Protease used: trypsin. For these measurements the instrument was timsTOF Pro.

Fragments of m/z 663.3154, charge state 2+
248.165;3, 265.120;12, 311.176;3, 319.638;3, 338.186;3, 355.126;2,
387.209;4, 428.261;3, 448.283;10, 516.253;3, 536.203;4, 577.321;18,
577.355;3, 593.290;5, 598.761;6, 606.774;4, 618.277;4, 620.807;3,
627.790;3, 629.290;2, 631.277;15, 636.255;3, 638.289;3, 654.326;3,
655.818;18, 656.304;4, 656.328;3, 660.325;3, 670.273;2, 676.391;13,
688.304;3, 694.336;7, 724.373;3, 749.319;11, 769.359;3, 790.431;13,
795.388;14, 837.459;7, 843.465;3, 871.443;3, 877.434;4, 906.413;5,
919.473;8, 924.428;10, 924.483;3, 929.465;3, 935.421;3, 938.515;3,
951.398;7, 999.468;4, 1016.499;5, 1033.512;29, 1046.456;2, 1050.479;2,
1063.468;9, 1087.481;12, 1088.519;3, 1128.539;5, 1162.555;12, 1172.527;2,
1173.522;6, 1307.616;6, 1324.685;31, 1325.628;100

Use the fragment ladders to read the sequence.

The 2+ precursor ion, m/z 663.3154, has neutral mass 1324.616 Da.

y ladder, starting at 19.018 for water plus a proton, read from the C-terminus:
y2 248.165: +229.147 = a gap that could be K + T
y4 448.283: +200.118 = a gap that could be L/I + S, or T + V
y5 577.321: +129.038 = E
y6 676.391: +99.070 = V
y7 790.431: +114.040 = N
y8 919.473: +129.042 = E
y9 1033.512: +114.039 = N
y10 1162.555: +129.043 = E
Spacing between the final y ion and MH+: 163.07 = Y

b ladder (N-terminus first), start = proton (1.007):
b(n) 536.203: +535.196 = residues not identified by this step
b(n) 749.319: +213.116 = a gap that could be G + R, or N + V

The steps fix YENENVE[200.118 Da][229.147 Da], where a mass stands for residues that they leave open.

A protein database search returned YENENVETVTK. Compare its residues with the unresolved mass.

The gap of 200.118 is TV, calculated 200.116.
The gap of 229.147 is TK, calculated 229.143.
Calculated mass 1324.615 Da; observed 1324.616 Da.

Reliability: confident, 99%
Assignments: {"y2": 248.17, "y4": 448.28, "y5": 577.32, "y6": 676.39, "y7": 790.43, "y8": 919.47, "y9": 1033.51, "y10": 1162.56, "b4": 536.20, "b6": 749.32, "y7-NH3^2": 387.21, "y9-NH3": 1016.50, "a2": 265.12, "prec": 1325.63}